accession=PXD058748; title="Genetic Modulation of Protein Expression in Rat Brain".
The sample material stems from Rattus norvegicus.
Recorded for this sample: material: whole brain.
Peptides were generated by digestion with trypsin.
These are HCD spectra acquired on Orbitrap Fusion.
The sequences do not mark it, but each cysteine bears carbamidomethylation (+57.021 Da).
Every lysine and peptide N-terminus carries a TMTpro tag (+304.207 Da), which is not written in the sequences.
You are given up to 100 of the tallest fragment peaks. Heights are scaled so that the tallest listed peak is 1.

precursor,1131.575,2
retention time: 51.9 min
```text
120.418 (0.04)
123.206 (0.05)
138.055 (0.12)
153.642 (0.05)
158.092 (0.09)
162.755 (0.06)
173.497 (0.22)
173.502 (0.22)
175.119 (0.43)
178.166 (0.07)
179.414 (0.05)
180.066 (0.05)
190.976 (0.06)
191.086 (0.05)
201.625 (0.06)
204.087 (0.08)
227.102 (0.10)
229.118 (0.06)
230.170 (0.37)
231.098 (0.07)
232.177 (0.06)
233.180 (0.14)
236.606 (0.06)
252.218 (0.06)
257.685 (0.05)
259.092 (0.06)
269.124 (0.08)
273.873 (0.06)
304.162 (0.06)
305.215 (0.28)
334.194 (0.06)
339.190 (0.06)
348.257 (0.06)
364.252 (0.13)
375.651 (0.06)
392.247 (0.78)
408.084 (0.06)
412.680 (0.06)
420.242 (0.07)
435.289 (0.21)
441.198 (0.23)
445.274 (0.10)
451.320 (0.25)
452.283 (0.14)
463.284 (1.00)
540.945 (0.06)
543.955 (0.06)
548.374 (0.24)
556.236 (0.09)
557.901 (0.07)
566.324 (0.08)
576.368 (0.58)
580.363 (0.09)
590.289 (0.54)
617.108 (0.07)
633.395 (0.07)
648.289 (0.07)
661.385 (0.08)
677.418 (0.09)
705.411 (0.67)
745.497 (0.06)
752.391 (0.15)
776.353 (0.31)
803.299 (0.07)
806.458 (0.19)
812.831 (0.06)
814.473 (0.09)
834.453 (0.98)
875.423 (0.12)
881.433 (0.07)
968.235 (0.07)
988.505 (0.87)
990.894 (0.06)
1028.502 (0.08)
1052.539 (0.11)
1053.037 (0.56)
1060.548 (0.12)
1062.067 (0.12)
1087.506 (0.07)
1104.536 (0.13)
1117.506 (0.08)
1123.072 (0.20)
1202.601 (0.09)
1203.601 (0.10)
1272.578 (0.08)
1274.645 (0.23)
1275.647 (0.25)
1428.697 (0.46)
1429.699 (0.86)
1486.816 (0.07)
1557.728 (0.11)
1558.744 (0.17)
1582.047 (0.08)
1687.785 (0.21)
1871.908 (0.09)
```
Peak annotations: y1 +R = 175.12, y2 +E = 304.16, y5 +GQT = 590.29, y7 +GE = 776.35, y8 +V = 875.42, y9 +I = 988.51, y11 +VD = 1202.60, y13 +PE = 1428.70, y14 +E = 1557.73, b1 +S = 392.25, b2 +A = 463.28, b3 +I = 576.37, b4 +E = 705.41, b5 +E = 834.45, b7 +PE = 1060.55, b9 +VD = 1274.65, y1-NH3 = 158.09, b2-H2O = 445.27, a1 = 364.25, a2 = 435.29, a3 = 548.37, a4 = 677.42, a5 = 806.46, p-NH3^2 = 1123.07, internal EP = 227.10, internal EV = 229.12, internal TE = 231.10, internal EE = 259.09, internal PEVD = 441.20, intact tag = 305.22, y11 isotope = 1203.60, b9 isotope = 1275.65, y14 isotope = 1558.74
Candidates:
#1 SAIEEPEVDIVGEGQTER | 0.99
Mods: only the fixed ones
Elemental formula: C89[13C]7H157N23[15N]2O37
Theoretical neutral mass: 2261.1348 Da
Explained intensity: 60%
Bond coverage: 12 of 17
Neutral mass: 2261.135 Da
Order not shown by the fragments: P6-E7, V8-D9, G12-E13, G14-T16